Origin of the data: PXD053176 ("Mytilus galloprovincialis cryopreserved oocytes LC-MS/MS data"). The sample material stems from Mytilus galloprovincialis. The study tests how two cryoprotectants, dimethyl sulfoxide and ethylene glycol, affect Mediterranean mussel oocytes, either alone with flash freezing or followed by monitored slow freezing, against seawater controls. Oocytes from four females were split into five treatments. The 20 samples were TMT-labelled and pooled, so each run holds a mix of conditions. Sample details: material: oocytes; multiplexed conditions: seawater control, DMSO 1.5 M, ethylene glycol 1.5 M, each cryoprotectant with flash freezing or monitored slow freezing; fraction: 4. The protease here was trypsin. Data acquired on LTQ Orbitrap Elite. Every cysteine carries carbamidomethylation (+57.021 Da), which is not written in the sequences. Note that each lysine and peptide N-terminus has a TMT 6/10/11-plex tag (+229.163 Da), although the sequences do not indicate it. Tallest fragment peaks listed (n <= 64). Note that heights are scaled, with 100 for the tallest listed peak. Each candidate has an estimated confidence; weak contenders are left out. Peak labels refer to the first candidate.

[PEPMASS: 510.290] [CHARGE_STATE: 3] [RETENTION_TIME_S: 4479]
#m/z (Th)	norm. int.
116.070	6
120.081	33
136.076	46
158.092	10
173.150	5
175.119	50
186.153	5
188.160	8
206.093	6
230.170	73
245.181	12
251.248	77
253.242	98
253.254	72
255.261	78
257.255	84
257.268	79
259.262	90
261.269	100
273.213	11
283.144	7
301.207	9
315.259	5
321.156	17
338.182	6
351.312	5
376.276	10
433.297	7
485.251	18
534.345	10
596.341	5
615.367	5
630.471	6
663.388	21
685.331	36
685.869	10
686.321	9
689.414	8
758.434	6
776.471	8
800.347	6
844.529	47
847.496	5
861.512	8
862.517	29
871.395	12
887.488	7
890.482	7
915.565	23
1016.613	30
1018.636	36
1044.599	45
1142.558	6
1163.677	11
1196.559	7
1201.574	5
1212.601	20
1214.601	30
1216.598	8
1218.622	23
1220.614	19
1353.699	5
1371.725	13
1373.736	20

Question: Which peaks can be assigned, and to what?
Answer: 175.119 [y1 +R], 338.182 [y2 +Y], 485.251 [y3 +F], 685.331 [y5 +AE], 871.395 [y7 +AD], 301.207 [b1 +A], 844.529 [b4 +KAD], 915.565 [b5 +A], 1044.599 [b6 +E], 596.341 [b7^2+ +F], 158.092 [y1-NH3], 321.156 [y2-NH3], 273.213 [a1], 630.471 [a2], 1016.613 [a6], 615.367 [int(KADA)], 120.081 [F immonium], 136.076 [Y immonium], 230.170 [intact tag]

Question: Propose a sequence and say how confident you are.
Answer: AKADAEFYR (0.99)

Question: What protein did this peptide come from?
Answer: Band 7 domain-containing protein (MGAL_10B043190, A0A8B6GGD0), residues 256 to 264.

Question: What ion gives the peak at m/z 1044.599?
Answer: The peak at m/z 1044.599 is the ion b6, which here means the first 6 residues (AKADAE), charge 1+.